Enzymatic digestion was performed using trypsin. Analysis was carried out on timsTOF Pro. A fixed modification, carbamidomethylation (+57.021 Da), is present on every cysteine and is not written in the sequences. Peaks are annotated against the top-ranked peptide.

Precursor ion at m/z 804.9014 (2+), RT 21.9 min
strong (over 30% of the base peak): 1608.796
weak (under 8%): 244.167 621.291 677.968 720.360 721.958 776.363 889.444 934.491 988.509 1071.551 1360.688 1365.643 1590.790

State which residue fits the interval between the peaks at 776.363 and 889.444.
The residue matching the gap of 113.081 is leucine or isoleucine (L/I), residue mass 113.084.

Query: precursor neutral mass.
From (m/z − 1.00728) × 2 we get 1607.788 Da.

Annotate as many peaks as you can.
244.167 -> y2 +PK | 621.291 -> y5 +FDD | 720.360 -> y6 +V | 934.491 -> y8 +TI | 1071.551 -> y9 +H | 1360.688 -> y12 +STT | 776.363 -> b7 | 889.444 -> b8 +I | 988.509 -> b9 +V | 1365.643 -> b12 +FDD | 1608.796 -> precursor

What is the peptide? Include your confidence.
TFSTTHTIVFDDPK
Match confidence: very high, 99%

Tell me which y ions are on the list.
y2, y5, y6, y8, y9 and y12.

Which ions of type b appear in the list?
b7, b8, b9 and b12.